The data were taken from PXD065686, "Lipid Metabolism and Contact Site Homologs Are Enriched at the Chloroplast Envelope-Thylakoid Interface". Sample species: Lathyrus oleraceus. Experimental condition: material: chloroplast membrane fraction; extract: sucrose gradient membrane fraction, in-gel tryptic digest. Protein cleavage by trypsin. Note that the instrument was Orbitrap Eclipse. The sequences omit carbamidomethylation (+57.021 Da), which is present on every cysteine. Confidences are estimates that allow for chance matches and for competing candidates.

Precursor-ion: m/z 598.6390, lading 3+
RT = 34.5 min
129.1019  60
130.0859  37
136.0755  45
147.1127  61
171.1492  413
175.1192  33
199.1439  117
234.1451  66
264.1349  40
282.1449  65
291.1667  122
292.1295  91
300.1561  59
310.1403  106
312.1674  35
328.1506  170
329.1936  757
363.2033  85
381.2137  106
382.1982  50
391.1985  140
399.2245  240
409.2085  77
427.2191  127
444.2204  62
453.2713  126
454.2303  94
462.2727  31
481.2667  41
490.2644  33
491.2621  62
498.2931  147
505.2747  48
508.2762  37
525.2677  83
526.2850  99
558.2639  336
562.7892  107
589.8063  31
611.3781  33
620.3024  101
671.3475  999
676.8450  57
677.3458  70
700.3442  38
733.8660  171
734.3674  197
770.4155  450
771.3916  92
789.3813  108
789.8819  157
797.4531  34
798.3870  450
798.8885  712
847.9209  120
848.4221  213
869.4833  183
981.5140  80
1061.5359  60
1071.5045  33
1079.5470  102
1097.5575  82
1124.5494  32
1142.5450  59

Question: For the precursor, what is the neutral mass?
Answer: Multiplying (m/z − 1.00728) by 3 gives a neutral mass of 1792.895 Da.

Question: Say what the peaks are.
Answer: 147.11: y1, 234.15: y2, 291.17: y3, 454.23: y4, 525.27: y5, 505.27: y9^2, 562.79: y10^2, 620.30: y11^2, 676.85: y12^2, 733.87: y13^2, 798.39: y14^2, 847.92: y15^2, 199.14: b2, 129.10: y1-H2O, 130.09: y1-NH3, 789.38: y14-H2O^2, 171.15: a2, 292.13: internal AYG, 391.20: internal VAYG, 136.08: imm Y, 677.35: y12^2 iso1, 734.37: y13^2 iso1, 789.88: y14-H2O^2 iso1, 798.89: y14^2 iso1, 848.42: y15^2 iso1

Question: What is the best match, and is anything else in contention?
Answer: VVENIDDRTQVAYGSK
Estimated confidence: 99%